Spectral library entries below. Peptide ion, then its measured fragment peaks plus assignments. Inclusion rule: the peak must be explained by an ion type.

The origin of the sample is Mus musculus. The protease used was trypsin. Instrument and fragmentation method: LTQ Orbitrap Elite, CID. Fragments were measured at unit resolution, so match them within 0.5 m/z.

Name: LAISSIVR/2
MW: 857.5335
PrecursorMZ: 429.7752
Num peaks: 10
157.4 37 a2+
167.1 13 b2-H2O+
175.2 28 y1+
185.2 100 b2+
298.3 15 b3+
357.3 3 a4+
367.4 5 b4-H2O+
385.3 6 b4+
474.4 10 y4+
561.5 30 y5+
Chance of being right: 95%